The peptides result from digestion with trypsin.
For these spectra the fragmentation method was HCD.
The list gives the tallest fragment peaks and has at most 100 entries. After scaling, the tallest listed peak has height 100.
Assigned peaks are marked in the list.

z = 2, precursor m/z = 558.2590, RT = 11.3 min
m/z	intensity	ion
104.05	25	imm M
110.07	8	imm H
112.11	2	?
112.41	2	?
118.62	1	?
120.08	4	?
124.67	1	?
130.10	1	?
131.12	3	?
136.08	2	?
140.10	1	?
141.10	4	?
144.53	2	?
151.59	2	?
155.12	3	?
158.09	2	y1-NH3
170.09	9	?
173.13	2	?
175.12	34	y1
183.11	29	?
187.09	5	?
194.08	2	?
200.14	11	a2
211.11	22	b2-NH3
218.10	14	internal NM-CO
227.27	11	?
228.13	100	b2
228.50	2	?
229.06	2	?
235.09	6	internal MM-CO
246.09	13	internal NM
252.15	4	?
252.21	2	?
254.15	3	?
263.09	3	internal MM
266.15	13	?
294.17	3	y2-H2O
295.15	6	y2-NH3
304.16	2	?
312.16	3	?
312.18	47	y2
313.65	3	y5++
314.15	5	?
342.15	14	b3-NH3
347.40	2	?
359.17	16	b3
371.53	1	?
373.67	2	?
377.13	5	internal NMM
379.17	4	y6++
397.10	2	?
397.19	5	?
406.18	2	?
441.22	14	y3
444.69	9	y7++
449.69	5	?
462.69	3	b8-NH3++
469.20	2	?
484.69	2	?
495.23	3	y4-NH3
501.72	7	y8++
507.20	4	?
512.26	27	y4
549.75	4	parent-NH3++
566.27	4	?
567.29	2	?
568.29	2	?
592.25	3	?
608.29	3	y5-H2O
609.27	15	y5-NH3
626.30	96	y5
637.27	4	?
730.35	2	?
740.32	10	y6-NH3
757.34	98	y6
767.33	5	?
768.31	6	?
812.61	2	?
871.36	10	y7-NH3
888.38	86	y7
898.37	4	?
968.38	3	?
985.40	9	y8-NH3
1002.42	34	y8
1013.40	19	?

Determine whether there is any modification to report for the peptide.
No, none.

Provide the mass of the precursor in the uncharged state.
Mass (neutral) 1114.503 Da, computed as (m/z − 1.00728) × 2.

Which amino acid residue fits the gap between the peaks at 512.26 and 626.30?
The interval measures 114.04 and matches asparagine (N), residue mass 114.04.

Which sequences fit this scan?
1. LNMMNAEHR: near certain, 99%

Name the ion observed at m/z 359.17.
The ion b3 accounts for m/z 359.17: the first 3 residues (LNM), charge 1+.

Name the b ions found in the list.
b2 and b3.